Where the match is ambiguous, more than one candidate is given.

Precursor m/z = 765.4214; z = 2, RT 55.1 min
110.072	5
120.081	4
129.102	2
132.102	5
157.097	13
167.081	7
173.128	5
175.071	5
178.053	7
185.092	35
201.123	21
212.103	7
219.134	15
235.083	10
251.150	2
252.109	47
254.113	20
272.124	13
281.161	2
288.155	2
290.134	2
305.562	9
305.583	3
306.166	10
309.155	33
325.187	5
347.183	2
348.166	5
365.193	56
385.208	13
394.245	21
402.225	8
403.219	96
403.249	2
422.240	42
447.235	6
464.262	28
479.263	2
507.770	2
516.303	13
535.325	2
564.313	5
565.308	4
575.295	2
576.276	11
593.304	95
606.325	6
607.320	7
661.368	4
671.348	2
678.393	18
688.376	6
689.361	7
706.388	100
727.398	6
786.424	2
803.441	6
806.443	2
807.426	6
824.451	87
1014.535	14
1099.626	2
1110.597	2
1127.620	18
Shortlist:
  NHLVEIPPNLPSSL	0.99
Chemical formula: C69H112N18O21; Share of listed intensity explained: 93%; Cleavages seen: 11 of 13; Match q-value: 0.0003; Source protein: Biglycan (Bgn, P28653); Residues: 149-162; Measured neutral mass: 1528.828 Da
Assigned peaks:
ion	m/z
Imm-H	110.07
y1	132.10
int PS-CO	157.10
int PS-H2O	167.08
int SS	175.07
int PS	185.09
y2-H2O	201.12
int PN	212.10
y2	219.13
b2-NH3	235.08
int HL	251.15
b2	252.11
int PSS-H2O	254.11
int PSS	272.12
y3-H2O	288.16
y3	306.17
int PPN	309.16
int PNL	325.19
b3-H2O	347.18
b3-NH3	348.17
b3	365.19
y4-H2O	385.21
b7 2+	402.23
y4	403.22
int IPPN	422.24
b4-NH3	447.24
b4	464.26
int HLVE	479.26
b9 2+	507.77
y5	516.30
b10 2+	564.31
a5	565.31
b5-H2O	575.30
b5-NH3	576.28
b5	593.30
int PPNLPS	606.33
a6	678.39
b6-H2O	688.38
b6-NH3	689.36
b6	706.39
y7	727.40
b7	803.44
y8-H2O	806.44
y8-NH3	807.43
y8	824.45
b9	1014.54
a10	1099.63
b10-NH3	1110.60
b10	1127.62

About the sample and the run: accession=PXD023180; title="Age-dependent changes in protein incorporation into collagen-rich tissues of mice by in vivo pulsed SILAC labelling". Organism of origin: Mus musculus. Recorded for this sample: treatment: pulsed SILAC heavy lysine diet. Protein digestion was performed with trypsin. Fragmentation was done with HCD.